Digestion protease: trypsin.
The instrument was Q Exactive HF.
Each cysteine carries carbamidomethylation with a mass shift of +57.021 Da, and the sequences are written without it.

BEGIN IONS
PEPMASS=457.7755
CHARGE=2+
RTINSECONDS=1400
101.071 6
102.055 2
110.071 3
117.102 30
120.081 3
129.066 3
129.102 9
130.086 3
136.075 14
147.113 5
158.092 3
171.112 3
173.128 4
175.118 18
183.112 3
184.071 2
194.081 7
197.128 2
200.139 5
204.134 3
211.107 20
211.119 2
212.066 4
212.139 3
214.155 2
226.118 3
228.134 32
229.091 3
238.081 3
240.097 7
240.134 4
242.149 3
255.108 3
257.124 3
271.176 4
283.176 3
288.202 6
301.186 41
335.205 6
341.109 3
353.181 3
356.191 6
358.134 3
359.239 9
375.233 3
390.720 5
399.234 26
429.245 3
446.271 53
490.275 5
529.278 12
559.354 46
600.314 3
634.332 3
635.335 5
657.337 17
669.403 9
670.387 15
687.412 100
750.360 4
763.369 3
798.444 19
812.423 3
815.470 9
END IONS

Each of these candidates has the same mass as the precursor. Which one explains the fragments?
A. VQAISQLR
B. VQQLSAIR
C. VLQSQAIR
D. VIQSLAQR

Answer: B
Looking at matched b and y ions, we get 5 for A, 9 for B, 4 for C and 2 for D.

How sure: 99%
Fragment assignments:
imm Q	101.071
y1-NH3	158.092
y1	175.118
a2	200.139
b2-NH3	211.107
int. QL-CO	214.155
b2	228.134
int. QL	242.149
int. QQ	257.124
y2-NH3	271.176
y2	288.202
y6-H2O(2+)	335.205
b3	356.191
y3	359.239
y7-H2O(2+)	399.234
y4-NH3	429.245
y4	446.271
y5	559.354
y6-H2O	669.403
y6-NH3	670.387
y6	687.412
y7-NH3	798.444
y7	815.470